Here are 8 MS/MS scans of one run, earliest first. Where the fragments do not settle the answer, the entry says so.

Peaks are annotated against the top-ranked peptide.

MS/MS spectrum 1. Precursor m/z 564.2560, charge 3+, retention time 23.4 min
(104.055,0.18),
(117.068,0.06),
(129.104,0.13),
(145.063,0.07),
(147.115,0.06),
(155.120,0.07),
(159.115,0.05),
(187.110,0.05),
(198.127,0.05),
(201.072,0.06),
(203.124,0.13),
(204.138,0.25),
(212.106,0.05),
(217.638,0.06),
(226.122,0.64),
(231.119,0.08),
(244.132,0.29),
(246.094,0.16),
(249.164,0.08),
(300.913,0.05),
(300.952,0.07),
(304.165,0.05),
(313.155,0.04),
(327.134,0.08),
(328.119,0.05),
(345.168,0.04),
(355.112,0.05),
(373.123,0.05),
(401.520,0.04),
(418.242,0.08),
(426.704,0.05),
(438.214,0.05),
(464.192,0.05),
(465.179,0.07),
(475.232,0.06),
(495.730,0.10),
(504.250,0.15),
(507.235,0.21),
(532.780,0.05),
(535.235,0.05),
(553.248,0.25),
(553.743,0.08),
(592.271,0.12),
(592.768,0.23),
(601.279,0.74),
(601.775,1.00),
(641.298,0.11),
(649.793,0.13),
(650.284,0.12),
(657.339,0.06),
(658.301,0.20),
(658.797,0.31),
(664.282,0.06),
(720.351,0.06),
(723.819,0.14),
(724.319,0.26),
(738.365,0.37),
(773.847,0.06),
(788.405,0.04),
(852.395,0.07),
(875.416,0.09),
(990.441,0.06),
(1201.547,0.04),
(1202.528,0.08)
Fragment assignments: 147.12 = y1+ | 204.14 = y2+ | 504.25 = y6+ | 641.30 = y7+ | 738.37 = y8+ | 875.42 = y9+ | 438.21 = y9++ | 990.44 = y10+ | 495.73 = y10++ | 1201.55 = y12+ | 601.28 = y12++ | 658.80 = y13++ | 724.32 = y14++ | 773.85 = y15++ | 145.06 = b2+ | 244.13 = b3+ | 129.10 = y1-H2O+ | 187.11 = y2-NH3+ | 720.35 = y8-H2O+ | 592.27 = y12-H2O++ | 592.77 = y12-NH3++ | 649.79 = y13-H2O++ | 650.28 = y13-NH3++ | 226.12 = b3-H2O+ | 117.07 = a2+ | 203.12 = internal-VM-CO | 212.11 = internal-PN | 231.12 = internal-VM | 327.13 = internal-N(deam)PN | 464.19 = internal-PNDH | 535.24 = internal-PHGGGE | 104.06 = immonium M
Putative peptide: GSVMN(deam)PNDHPHGGGEGK
Probability: 50%
Runners-up: GSVMNPN(deam)DHPHGGGEGK (35%); GSVMNPNDHPHGGGEGK isolated at M+1 (10%)

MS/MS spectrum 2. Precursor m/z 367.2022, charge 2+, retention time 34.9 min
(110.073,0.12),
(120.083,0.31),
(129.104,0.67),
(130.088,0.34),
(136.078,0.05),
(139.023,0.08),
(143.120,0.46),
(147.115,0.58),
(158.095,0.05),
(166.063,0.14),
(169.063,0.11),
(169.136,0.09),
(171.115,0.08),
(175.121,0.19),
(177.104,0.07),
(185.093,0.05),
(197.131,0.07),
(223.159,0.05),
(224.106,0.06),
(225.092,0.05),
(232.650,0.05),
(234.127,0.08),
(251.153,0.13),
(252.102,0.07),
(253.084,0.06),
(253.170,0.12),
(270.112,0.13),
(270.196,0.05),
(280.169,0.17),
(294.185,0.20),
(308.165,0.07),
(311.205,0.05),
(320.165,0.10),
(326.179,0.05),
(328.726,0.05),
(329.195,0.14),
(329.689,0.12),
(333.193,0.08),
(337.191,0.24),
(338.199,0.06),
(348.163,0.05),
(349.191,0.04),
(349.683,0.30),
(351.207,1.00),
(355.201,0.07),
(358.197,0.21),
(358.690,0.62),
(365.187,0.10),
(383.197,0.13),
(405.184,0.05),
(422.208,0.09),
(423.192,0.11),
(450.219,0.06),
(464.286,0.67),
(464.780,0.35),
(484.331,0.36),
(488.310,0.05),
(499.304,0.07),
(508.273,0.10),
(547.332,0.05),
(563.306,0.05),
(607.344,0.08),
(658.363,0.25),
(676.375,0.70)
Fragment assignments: 147.12 = y1+ | 294.19 = y2+ | 351.21 = y3+ | 232.65 = y4++ | 676.38 = y6+ | 169.06 = b2+ | 270.11 = b3+ | 383.20 = b4+ | 129.10 = y1-H2O+ | 130.09 = y1-NH3+ | 333.19 = y3-H2O+ | 547.33 = y5-H2O+ | 658.36 = y6-H2O+ | 329.69 = y6-H2O++ | 252.10 = b3-H2O+ | 253.08 = b3-NH3+ | 365.19 = b4-H2O+ | 422.21 = b5-H2O+ | 423.19 = b5-NH3+ | 355.20 = a4+ | 358.20 = prec-H2O++ | 358.69 = prec-NH3++ | 143.12 = internal-LG-CO | 171.12 = internal-LG | 120.08 = immonium F
Putative peptide: GQ(-nh3)TLGFK
Probability: 75%
Runners-up: other (25%)

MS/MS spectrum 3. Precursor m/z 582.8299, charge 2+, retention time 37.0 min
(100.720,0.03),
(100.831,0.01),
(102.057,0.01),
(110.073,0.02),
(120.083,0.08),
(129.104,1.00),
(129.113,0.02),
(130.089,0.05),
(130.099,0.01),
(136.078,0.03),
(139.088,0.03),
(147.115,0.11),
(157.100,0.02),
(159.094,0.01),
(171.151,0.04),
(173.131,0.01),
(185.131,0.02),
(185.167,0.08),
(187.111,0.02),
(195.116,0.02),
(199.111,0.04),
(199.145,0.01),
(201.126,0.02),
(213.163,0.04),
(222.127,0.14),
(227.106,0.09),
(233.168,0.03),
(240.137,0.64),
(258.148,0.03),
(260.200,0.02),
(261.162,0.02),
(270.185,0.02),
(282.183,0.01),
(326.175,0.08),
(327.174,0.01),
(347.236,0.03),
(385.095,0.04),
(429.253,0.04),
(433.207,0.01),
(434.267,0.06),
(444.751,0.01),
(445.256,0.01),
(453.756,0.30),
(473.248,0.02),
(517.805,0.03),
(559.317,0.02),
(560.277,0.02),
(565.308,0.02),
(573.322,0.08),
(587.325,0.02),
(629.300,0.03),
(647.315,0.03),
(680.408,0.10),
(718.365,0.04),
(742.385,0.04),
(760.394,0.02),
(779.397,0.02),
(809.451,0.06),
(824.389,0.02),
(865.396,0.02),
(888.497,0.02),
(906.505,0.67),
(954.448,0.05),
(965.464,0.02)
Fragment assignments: 147.12 = y1+ | 260.20 = y2+ | 347.24 = y3+ | 434.27 = y4+ | 680.41 = y6+ | 809.45 = y7+ | 906.51 = y8+ | 453.76 = y8++ | 517.81 = y9++ | 258.15 = b2+ | 129.10 = y1-H2O+ | 130.09 = y1-NH3+ | 888.50 = y8-H2O+ | 444.75 = y8-H2O++ | 240.14 = b2-H2O+ | 565.31 = b5-H2O+ | 102.06 = a1+ | 573.32 = prec-H2O++ | 173.13 = internal-SI-CO | 199.11 = internal-PE-CO | 201.13 = internal-SI | 227.11 = internal-PE | 326.18 = internal-PEV | 473.25 = internal-PEVF | 560.28 = internal-PEVFS | 647.32 = internal-PEVFSS | 120.08 = immonium F | 445.26 = y8-H2O++ iso1
Putative peptide: EKPEVFSSIK isolated at M+1
Probability: 99%
Intensity explained: 78%

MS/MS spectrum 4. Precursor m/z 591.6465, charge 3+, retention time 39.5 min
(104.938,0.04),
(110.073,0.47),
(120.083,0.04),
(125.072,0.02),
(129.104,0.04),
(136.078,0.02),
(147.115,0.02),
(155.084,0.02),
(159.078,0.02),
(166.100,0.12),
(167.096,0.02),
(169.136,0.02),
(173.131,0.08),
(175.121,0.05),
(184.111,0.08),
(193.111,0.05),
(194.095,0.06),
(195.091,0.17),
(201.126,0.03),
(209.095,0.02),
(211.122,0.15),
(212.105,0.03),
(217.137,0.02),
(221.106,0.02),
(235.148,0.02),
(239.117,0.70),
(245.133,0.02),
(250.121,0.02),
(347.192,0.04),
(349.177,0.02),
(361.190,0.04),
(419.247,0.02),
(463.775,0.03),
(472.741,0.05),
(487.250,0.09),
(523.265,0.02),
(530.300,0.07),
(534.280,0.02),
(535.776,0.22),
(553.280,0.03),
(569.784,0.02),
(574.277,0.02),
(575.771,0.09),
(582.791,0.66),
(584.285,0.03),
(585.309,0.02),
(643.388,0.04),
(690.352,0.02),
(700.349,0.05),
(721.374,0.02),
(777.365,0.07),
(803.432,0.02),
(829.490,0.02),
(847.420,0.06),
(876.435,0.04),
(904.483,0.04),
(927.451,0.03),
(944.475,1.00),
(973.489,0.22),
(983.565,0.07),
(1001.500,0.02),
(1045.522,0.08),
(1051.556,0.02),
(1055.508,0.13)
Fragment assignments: 147.12 = y1+ | 349.18 = y3+ | 690.35 = y6+ | 803.43 = y7+ | 904.48 = y8+ | 1051.56 = y9+ | 159.08 = b2+ | 721.37 = b7+ | 361.19 = b7++ | 129.10 = y1-H2O+ | 585.31 = prec-H2O+++ | 110.07 = immonium H | 120.08 = immonium F
Putative peptide: TGEKAPHFTLNNLSDK isolated at M+1
Probability: 90%
Intensity explained: 14%

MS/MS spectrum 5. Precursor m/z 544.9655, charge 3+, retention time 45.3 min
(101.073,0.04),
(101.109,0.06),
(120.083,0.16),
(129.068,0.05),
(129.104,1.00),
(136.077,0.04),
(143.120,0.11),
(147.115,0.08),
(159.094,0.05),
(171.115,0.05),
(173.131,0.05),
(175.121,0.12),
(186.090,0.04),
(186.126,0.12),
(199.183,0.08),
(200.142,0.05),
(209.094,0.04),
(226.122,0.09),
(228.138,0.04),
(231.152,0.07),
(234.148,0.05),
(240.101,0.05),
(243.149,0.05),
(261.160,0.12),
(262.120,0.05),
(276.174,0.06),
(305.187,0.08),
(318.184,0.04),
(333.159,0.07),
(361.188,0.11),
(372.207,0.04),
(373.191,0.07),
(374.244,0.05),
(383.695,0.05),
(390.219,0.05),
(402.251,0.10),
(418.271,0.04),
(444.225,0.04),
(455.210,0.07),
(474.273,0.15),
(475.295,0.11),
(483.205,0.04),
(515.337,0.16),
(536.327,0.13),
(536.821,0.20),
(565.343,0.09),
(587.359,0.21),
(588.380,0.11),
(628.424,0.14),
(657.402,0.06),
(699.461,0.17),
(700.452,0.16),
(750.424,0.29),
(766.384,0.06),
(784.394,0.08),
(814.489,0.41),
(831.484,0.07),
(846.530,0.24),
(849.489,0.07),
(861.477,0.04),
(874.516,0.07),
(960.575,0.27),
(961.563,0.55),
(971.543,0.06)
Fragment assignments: 147.12 = y1+ | 234.15 = y2+ | 305.19 = y3+ | 418.27 = y4+ | 565.34 = y5+ | 750.42 = y7+ | 849.49 = y8+ | 784.39 = b7+ | 129.10 = y1-H2O+ | 831.48 = y8-H2O+ | 766.38 = b7-H2O+ | 383.70 = b7-H2O++ | 101.07 = immonium Q | 101.11 = immonium K | 120.08 = immonium F
Putative peptide: VKDPDQTVGQFLASK
Probability: 90%
Intensity explained: 30% | Cleavage: one end was not made by the enzyme

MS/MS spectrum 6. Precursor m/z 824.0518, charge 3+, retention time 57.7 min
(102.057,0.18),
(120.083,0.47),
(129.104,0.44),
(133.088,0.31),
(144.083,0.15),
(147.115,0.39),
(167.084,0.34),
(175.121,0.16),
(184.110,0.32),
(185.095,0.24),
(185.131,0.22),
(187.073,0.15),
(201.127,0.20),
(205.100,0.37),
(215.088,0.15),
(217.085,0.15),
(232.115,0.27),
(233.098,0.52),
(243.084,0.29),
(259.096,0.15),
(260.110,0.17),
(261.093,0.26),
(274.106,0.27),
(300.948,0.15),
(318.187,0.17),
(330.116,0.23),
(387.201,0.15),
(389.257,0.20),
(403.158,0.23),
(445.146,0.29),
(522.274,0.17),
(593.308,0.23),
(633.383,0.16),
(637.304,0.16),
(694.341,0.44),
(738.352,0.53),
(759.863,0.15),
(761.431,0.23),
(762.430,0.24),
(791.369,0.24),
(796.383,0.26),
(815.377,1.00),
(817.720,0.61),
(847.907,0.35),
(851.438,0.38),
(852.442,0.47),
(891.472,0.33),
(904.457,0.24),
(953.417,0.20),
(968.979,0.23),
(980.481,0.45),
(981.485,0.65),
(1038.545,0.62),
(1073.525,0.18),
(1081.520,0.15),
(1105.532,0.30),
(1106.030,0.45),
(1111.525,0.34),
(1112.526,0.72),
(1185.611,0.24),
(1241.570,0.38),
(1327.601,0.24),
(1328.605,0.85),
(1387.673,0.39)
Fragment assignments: 147.12 = y1+ | 953.42 = y8+ | 1081.52 = y9+ | 791.37 = y13++ | 847.91 = y14++ | 904.46 = y15++ | 968.98 = y16++ | 1105.53 = y19++ | 261.09 = b2+ | 129.10 = y1-H2O+ | 1073.53 = y19-CH4SO++ | 243.08 = b2-H2O+ | 330.12 = b3-H2O+ | 815.38 = b14-NH3++ | 102.06 = a1+ | 233.10 = a2+ | 274.11 = internal-SGE | 1106.03 = y19++ iso1
Putative peptide: Q(deam)MSGEEILEEEIKEAQEM(ox)AMK
Probability: 60%
Runners-up: Q(deam)MSGEEILEEEIKEAQEMAM(ox)K (30%)

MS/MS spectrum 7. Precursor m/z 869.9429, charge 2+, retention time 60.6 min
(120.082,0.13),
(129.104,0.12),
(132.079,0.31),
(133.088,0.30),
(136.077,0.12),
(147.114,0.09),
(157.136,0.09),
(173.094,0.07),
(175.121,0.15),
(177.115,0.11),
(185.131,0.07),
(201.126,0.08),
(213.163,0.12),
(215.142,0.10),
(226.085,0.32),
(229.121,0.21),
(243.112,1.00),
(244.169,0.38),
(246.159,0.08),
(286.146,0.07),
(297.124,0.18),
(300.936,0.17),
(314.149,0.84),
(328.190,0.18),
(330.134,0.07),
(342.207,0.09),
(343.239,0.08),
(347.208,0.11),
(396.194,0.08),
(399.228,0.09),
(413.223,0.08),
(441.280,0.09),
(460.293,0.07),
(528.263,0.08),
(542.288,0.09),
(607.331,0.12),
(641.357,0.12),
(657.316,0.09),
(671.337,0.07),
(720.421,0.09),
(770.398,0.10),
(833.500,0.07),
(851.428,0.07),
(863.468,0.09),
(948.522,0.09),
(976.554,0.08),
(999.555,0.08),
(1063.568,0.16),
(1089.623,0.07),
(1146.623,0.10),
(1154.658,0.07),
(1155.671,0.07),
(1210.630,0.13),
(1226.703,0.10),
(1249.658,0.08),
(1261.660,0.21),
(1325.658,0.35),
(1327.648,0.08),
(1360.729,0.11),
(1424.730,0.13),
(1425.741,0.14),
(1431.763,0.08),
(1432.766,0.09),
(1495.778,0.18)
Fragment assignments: 175.12 = y1+ | 246.16 = y2+ | 347.21 = y3+ | 460.29 = y4+ | 607.33 = y5+ | 720.42 = y6+ | 833.50 = y7+ | 948.52 = y8+ | 1063.57 = y9+ | 1210.63 = y10+ | 1325.66 = y11+ | 1424.73 = y12+ | 1495.78 = y13+ | 243.11 = b2+ | 314.15 = b3+ | 413.22 = b4+ | 999.56 = y9-CH4SO+ | 1146.62 = y10-CH4SO+ | 1261.66 = y11-CH4SO+ | 1360.73 = y12-CH4SO+ | 1431.76 = y13-CH4SO+ | 226.09 = b2-NH3+ | 297.12 = b3-NH3+ | 396.19 = b4-NH3+ | 173.09 = internal-TA | 201.13 = internal-DL-CO | 215.14 = internal-LT | 229.12 = internal-DL | 286.15 = internal-AVD | 342.21 = internal-DLI | 120.08 = immonium F | 1425.74 = y12+ iso1 | 1432.77 = y13-CH4SO+ iso1
Putative peptide: NQAVDFDDLIM(ox)LTAR isolated at M+1
Probability: 99%
Intensity explained: 61%

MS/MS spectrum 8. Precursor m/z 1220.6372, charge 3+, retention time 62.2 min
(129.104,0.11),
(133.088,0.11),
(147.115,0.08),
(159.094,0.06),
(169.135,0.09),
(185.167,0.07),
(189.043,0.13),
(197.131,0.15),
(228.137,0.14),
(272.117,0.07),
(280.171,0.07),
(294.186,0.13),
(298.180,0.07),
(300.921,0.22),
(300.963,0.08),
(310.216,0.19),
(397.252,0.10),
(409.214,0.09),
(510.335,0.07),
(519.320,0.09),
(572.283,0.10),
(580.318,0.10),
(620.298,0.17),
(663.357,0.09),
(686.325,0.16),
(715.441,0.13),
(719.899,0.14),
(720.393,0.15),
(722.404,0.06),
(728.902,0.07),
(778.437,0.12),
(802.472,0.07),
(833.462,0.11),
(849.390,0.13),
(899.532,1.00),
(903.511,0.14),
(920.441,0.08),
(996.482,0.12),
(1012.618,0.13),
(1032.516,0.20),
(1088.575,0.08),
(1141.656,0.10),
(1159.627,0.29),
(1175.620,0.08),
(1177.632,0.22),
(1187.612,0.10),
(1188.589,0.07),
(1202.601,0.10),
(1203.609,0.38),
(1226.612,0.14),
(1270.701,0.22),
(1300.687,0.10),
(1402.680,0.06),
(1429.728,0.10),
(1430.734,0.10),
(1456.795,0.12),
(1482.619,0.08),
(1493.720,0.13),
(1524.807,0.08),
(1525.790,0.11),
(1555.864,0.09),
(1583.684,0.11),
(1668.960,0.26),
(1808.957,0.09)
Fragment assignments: 147.12 = y1+ | 294.19 = y2+ | 409.21 = y3+ | 572.28 = y4+ | 686.33 = y5+ | 849.39 = y6+ | 920.44 = y7+ | 1482.62 = y12+ | 996.48 = y17++ | 1202.60 = y21++ | 903.51 = b7+ | 1088.58 = b9+ | 1159.63 = b10+ | 580.32 = b10++ | 1456.80 = b13+ | 728.90 = b13++ | 1555.86 = b14+ | 778.44 = b14++ | 1668.96 = b15+ | 129.10 = y1-H2O+ | 663.36 = b12-H2O++ | 719.90 = b13-H2O++ | 720.39 = b13-NH3++ | 280.17 = internal-PSI-H2O | 298.18 = internal-PSI | 310.22 = internal-VIP | 397.25 = internal-PSIV | 510.34 = internal-PSIVI
Putative peptide: IDREYLIANAPSIVIPVIVTN(deam)GNM(ox)EAYNYDFK
Probability: 65%
Runners-up: IDREYLIANAPSIVIPVIVTNGN(deam)M(ox)EAYNYDFK (15%); IDREYLIANAPSIVIPVIVTNGNM(ox)EAYNYDFK isolated at M+1 (5%)

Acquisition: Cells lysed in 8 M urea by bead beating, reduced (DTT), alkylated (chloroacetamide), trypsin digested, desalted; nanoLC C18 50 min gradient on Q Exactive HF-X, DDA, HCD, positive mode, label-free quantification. Experimental condition: material: bacterial cells; medium: meat simulation medium; time: exponential growth phase. The digestion used trypsin. Setup: Q Exactive HF-X, HCD.